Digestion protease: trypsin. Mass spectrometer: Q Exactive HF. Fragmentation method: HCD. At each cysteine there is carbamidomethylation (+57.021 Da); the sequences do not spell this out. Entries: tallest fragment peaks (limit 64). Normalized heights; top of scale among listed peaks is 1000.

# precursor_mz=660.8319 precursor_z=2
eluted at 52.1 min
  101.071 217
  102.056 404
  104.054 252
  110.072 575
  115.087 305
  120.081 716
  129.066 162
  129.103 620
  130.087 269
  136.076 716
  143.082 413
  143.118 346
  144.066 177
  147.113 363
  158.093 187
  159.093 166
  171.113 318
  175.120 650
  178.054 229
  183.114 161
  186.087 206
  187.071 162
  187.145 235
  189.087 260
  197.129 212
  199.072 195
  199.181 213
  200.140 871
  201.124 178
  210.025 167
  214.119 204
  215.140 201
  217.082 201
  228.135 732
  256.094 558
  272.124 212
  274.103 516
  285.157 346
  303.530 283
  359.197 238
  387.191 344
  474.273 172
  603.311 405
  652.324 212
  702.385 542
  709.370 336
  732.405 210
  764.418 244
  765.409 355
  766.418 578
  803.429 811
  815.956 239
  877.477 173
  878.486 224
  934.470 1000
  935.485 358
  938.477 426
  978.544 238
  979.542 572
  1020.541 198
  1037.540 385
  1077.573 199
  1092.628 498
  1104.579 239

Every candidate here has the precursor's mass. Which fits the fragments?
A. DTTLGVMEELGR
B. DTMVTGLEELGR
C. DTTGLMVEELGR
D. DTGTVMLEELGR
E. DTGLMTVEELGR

Best fit: E
Matches among the b and y ions: 5 for A, 5 for B, 6 for C, 6 for D and 10 for E.

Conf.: almost certain
Peak assignments: y1+ (175.120), y4+ (474.273), y5+ (603.311), y6+ (702.385), y7+ (803.429), y8+ (934.470), y10+ (1104.579), b2+ (217.082), b3+ (274.103), b4+ (387.191), y1-NH3+ (158.093), b2-H2O+ (199.072), b3-H2O+ (256.094), a2+ (189.087), a4+ (359.197), prec-NH3++ (652.324), imm E (102.056), imm M (104.054)